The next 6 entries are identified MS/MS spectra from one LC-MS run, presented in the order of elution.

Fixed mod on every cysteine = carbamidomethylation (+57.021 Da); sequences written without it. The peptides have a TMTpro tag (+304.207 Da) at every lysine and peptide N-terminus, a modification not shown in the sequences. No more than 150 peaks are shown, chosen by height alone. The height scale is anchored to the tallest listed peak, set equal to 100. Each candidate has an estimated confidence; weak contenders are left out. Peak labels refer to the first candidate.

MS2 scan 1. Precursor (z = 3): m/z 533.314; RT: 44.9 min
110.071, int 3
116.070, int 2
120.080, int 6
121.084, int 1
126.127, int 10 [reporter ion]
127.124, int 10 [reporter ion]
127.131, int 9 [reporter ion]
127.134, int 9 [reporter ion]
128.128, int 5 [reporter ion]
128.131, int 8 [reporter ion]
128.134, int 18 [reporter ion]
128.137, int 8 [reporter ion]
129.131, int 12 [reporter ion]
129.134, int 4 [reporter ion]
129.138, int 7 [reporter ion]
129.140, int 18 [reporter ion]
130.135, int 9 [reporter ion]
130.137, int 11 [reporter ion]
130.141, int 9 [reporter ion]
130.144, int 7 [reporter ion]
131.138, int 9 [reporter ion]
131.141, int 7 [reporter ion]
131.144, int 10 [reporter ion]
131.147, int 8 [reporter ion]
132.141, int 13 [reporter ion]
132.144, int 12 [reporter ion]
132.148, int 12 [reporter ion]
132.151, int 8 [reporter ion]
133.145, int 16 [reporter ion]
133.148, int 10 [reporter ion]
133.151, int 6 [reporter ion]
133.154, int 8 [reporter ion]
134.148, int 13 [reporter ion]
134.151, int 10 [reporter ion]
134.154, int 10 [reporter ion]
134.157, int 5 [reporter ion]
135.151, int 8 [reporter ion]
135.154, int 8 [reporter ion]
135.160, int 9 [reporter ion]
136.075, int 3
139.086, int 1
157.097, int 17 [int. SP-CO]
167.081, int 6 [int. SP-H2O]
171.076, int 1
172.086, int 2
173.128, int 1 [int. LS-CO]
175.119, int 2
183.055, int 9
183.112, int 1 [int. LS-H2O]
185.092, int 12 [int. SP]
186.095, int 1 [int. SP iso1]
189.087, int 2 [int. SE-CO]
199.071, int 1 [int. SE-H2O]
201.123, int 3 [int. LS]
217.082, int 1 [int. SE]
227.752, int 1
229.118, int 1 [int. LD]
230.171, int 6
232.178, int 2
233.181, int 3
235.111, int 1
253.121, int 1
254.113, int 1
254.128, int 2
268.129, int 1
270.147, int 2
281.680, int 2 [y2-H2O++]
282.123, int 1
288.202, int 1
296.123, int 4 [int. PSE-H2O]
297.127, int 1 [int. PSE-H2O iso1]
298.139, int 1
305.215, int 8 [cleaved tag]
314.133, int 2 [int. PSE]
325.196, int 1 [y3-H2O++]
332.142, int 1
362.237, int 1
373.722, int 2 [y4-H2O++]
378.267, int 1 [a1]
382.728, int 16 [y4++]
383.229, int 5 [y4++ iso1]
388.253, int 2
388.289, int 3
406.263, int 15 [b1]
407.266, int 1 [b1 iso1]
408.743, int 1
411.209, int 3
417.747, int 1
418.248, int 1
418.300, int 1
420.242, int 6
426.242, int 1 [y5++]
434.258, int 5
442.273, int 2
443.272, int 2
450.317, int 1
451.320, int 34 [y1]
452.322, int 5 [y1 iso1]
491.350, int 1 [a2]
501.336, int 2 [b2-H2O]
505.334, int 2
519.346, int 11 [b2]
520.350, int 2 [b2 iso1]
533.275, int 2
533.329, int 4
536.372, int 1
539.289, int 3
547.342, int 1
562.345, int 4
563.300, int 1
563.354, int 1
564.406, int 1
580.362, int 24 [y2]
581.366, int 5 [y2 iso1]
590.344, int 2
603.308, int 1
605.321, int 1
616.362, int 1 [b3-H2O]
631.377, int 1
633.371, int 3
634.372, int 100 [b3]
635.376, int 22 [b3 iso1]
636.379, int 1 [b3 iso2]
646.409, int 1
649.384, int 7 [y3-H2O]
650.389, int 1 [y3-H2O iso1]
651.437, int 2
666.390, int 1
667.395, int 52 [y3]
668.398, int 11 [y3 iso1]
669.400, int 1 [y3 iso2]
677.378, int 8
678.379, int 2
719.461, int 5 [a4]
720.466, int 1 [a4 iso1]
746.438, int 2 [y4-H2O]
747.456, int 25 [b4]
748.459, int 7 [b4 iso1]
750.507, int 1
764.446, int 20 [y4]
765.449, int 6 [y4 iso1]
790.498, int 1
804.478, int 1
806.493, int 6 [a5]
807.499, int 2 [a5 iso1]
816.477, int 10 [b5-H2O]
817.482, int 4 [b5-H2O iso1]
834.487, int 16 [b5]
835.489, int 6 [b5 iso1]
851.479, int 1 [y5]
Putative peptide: TLDLSPSEK
Confidence: 0.99

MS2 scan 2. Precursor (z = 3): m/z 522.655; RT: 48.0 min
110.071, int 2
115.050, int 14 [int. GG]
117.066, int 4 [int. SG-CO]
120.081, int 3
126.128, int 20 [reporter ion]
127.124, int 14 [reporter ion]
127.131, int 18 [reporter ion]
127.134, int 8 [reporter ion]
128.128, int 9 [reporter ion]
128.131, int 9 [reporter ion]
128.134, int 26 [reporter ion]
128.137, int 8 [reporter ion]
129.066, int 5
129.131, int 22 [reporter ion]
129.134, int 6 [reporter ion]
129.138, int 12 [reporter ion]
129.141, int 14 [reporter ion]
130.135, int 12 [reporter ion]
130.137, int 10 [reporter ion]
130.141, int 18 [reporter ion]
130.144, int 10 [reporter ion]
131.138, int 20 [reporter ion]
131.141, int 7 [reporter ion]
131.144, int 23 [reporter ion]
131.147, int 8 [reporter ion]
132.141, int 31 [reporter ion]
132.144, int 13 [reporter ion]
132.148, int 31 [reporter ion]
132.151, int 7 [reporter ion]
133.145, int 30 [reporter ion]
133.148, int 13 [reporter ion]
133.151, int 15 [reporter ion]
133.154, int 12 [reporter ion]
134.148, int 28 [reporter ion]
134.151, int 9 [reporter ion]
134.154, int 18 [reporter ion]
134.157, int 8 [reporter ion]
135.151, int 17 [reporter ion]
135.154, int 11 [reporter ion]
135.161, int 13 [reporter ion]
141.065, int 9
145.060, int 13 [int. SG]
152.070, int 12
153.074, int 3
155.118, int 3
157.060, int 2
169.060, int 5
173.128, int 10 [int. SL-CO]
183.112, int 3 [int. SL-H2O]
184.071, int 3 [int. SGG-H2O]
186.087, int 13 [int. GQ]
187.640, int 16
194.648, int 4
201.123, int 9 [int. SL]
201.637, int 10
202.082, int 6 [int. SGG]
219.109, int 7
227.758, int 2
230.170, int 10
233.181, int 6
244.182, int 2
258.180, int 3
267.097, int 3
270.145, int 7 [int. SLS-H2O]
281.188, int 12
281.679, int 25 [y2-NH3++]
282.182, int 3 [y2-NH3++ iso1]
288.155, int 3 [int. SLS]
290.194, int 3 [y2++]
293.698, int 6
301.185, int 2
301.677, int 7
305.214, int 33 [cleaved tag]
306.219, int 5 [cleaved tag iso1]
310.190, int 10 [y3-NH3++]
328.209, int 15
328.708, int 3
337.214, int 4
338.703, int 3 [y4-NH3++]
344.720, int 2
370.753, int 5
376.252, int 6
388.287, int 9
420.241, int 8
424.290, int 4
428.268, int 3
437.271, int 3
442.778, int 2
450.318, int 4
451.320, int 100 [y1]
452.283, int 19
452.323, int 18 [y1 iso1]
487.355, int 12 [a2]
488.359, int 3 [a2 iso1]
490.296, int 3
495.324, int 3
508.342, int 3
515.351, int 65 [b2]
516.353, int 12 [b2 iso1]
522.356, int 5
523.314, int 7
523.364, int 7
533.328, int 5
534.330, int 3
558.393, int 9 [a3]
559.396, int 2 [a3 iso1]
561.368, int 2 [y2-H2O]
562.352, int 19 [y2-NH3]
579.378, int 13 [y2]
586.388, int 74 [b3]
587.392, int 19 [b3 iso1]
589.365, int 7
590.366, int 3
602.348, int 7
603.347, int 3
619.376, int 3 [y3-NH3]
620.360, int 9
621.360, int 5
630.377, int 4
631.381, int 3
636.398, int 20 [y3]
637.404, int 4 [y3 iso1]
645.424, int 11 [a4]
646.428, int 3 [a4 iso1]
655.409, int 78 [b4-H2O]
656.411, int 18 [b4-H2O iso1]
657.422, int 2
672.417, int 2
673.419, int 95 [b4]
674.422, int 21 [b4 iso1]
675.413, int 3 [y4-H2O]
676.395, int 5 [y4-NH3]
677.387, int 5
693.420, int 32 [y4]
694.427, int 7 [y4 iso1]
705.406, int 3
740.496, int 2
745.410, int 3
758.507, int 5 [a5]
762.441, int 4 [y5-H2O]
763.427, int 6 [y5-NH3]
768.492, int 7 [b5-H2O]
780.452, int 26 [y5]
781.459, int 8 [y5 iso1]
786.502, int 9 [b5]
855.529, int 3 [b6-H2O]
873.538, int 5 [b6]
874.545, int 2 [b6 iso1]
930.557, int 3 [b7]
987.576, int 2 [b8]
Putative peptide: PLASLSGGQK
Confidence: 0.99

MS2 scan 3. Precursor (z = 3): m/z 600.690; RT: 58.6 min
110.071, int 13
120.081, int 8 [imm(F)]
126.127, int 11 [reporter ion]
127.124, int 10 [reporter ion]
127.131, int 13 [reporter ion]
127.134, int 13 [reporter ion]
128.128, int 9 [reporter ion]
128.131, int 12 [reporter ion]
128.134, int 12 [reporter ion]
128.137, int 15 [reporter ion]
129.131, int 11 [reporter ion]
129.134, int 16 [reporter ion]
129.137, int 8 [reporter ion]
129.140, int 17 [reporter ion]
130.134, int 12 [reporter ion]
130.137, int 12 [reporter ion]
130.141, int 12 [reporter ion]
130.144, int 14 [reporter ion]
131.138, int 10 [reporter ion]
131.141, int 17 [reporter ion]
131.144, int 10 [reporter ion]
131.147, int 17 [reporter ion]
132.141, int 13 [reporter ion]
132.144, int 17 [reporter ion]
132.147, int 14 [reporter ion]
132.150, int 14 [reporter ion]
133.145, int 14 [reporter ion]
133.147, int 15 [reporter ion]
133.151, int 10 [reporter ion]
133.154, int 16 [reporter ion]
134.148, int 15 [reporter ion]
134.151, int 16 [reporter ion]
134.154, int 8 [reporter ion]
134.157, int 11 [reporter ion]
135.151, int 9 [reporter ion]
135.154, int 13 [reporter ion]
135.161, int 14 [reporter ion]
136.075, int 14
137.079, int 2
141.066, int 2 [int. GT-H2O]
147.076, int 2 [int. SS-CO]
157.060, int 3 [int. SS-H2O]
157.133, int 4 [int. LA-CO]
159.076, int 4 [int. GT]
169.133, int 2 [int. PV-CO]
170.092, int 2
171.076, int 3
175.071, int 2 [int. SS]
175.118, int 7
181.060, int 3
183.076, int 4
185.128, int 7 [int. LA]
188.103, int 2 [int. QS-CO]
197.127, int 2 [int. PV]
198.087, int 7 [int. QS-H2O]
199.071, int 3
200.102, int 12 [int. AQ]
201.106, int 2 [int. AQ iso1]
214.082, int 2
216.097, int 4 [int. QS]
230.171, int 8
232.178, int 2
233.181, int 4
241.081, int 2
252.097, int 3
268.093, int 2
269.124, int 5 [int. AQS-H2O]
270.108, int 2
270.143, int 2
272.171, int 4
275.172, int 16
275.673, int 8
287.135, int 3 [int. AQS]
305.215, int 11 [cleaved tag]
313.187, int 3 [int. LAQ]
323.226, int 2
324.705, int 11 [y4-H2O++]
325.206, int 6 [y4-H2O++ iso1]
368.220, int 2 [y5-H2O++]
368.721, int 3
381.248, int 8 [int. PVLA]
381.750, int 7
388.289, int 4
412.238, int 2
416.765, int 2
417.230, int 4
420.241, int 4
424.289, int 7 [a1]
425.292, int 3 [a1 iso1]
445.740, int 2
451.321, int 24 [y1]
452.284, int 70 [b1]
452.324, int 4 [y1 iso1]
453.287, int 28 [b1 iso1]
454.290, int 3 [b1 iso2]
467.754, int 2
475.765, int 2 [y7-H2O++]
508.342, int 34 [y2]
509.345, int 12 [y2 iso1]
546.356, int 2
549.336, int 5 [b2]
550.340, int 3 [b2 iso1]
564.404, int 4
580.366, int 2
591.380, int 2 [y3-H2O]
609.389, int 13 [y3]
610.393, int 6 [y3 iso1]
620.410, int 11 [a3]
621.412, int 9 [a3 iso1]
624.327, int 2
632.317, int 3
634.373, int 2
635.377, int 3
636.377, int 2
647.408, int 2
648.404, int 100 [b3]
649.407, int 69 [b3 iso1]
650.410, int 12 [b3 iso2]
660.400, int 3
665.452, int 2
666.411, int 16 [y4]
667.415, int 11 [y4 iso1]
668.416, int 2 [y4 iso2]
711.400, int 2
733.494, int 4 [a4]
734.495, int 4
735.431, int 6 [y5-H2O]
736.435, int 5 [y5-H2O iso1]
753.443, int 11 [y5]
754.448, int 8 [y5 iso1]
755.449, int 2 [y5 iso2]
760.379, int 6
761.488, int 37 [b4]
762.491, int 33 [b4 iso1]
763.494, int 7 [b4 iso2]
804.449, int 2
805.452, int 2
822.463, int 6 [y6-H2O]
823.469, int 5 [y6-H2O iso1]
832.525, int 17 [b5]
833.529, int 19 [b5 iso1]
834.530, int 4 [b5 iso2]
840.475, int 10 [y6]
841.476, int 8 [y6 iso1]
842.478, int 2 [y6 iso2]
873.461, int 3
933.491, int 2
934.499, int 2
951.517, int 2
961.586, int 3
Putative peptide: FPVLAQSSGTGK
Confidence: 0.99

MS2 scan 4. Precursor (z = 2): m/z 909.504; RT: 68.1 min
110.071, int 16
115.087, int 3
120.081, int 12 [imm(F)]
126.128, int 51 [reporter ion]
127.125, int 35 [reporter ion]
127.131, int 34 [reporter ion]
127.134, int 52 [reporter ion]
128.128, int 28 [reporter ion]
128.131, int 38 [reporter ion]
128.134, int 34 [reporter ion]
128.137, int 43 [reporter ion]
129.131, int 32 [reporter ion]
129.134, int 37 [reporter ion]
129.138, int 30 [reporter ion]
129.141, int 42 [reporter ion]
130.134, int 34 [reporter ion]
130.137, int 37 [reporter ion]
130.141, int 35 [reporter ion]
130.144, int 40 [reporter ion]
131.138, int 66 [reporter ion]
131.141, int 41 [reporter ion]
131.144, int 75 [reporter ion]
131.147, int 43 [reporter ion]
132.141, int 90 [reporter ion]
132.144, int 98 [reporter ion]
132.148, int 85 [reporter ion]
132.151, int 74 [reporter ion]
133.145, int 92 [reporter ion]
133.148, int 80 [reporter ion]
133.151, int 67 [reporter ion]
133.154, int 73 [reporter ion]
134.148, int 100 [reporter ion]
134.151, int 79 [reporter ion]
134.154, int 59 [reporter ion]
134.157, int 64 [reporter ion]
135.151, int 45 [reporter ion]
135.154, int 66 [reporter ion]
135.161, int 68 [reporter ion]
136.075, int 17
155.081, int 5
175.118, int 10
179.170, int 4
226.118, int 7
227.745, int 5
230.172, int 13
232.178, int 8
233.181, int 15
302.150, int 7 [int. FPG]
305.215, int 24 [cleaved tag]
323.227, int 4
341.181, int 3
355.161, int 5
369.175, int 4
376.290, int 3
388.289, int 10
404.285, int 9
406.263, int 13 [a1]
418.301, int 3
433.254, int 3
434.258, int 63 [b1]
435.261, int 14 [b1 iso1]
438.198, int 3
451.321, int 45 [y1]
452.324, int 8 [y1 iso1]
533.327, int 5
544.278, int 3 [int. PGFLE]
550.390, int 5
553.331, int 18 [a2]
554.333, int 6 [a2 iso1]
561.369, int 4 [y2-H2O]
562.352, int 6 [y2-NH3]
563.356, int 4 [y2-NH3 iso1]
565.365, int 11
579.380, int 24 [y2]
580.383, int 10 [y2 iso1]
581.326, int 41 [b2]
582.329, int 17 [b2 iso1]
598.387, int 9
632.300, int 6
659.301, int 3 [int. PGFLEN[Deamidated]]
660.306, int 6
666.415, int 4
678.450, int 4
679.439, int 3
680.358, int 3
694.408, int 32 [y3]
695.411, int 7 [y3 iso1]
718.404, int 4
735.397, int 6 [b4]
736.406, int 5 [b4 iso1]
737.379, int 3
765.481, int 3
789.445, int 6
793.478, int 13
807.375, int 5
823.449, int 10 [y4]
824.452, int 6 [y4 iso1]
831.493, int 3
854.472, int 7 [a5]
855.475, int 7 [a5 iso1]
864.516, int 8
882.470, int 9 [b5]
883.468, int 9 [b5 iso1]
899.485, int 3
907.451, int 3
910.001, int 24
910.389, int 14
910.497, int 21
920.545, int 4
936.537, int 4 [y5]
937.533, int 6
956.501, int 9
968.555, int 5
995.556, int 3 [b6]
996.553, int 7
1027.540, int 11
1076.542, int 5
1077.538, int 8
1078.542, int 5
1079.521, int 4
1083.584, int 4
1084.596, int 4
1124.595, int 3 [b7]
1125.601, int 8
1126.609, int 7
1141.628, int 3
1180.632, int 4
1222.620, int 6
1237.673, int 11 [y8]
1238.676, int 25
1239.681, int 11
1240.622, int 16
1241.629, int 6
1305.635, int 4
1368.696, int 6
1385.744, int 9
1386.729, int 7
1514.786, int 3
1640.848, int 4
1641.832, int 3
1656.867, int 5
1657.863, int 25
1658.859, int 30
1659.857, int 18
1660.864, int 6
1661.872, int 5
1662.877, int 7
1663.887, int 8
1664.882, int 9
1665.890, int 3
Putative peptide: EFPGFLEN[Deamidated]QK
Confidence: 0.99

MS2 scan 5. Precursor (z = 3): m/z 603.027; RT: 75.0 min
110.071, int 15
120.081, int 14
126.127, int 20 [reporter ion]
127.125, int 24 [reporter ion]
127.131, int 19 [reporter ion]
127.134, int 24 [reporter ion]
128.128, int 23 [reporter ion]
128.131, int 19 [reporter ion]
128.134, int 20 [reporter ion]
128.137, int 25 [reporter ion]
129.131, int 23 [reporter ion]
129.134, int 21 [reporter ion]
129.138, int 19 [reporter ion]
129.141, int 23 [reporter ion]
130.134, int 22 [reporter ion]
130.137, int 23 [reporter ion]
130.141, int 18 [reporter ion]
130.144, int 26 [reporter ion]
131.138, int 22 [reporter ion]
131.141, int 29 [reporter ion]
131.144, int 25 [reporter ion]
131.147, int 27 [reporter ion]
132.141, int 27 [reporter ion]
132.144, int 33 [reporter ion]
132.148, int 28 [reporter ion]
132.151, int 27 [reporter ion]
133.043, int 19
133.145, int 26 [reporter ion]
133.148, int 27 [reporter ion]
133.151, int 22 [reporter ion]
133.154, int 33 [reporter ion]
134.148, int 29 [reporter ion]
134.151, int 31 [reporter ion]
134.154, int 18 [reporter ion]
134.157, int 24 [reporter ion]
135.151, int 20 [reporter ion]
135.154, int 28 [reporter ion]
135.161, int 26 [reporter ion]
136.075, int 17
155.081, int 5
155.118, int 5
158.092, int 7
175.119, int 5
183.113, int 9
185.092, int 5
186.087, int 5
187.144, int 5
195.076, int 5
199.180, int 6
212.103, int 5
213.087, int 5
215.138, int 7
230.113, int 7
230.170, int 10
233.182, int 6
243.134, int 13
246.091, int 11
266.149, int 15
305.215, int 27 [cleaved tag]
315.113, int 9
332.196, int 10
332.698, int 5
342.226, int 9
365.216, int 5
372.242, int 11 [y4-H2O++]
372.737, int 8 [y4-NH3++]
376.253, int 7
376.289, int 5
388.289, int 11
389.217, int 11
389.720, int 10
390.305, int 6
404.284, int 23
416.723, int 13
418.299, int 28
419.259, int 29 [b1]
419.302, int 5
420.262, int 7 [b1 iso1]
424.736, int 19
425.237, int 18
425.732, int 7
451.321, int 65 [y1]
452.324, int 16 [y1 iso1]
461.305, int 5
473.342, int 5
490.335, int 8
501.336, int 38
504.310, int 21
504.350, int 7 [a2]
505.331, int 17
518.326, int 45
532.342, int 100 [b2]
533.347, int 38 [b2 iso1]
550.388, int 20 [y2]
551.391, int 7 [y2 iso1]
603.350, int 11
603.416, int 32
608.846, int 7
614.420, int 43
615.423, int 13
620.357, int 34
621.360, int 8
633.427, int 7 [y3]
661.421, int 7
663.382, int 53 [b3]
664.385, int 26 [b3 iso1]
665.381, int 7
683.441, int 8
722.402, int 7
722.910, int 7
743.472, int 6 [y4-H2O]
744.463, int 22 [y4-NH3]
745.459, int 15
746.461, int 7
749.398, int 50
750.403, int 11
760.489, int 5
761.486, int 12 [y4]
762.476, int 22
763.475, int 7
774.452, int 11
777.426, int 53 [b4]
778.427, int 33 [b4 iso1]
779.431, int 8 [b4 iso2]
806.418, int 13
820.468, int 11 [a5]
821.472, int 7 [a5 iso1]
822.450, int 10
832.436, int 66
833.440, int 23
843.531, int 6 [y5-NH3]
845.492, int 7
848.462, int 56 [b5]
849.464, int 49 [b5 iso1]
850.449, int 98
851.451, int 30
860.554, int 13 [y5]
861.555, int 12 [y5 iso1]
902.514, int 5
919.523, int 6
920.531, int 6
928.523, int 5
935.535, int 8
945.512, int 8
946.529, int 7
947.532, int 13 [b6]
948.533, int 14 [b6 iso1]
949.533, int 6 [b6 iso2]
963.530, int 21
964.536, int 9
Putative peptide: NLMNAVVQT[Dehydrated]VK
Confidence: 0.90

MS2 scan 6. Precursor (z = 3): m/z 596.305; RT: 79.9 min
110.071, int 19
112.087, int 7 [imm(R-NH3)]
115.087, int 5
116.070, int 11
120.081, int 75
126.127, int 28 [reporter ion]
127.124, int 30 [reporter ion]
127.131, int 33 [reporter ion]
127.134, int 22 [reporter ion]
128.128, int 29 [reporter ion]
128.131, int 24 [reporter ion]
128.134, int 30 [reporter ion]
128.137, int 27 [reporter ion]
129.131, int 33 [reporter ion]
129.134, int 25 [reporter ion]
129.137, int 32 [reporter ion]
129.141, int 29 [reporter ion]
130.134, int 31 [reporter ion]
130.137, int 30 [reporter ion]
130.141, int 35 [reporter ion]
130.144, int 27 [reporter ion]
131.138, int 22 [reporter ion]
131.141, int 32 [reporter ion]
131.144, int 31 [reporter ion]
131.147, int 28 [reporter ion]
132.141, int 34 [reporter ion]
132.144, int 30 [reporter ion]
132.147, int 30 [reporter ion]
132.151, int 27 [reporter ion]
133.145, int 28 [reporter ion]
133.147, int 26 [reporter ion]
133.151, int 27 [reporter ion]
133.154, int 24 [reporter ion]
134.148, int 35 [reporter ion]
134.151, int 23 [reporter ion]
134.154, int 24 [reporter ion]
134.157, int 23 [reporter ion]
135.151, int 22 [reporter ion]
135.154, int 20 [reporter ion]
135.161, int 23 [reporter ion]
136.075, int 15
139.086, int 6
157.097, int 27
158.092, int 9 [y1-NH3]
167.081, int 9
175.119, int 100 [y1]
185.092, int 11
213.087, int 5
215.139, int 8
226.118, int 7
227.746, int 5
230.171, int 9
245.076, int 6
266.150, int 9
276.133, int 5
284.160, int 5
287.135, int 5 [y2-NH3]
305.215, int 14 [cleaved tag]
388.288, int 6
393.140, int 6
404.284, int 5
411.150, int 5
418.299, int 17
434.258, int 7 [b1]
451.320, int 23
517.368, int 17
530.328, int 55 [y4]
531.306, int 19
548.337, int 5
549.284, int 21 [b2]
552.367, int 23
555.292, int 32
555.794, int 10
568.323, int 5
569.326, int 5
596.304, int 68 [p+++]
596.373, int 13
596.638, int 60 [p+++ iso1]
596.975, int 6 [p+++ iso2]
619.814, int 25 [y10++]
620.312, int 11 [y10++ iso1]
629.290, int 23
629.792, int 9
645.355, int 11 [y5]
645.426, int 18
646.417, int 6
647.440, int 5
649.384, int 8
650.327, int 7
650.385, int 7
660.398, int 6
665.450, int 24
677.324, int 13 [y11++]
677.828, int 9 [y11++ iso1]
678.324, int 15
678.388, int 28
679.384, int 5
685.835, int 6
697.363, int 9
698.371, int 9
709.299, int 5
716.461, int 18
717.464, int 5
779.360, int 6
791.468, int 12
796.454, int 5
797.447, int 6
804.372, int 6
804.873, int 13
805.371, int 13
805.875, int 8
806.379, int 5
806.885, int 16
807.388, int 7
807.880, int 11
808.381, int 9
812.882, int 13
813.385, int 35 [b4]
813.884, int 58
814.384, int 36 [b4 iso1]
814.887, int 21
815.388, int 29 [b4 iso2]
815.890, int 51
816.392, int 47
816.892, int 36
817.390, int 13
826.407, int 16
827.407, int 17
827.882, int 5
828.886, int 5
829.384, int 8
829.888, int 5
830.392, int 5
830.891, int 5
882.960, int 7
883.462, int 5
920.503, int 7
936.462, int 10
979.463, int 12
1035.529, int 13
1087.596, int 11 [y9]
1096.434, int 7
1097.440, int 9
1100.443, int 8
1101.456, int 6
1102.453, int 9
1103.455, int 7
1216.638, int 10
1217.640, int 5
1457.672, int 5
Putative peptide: EDEISLEDLIER and a sodium ion in place of a proton (+21.982 Da), position not fixed by the fragments
Confidence: 0.90

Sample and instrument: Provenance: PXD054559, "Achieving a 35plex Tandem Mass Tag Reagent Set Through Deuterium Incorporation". The sample originates from Homo sapiens. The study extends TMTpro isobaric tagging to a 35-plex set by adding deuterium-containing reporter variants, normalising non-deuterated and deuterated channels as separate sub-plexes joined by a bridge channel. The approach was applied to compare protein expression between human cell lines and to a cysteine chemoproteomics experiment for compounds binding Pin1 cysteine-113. Sample details: material: cells. Peptides were generated by digestion with trypsin. MS2 fragmentation method: HCD.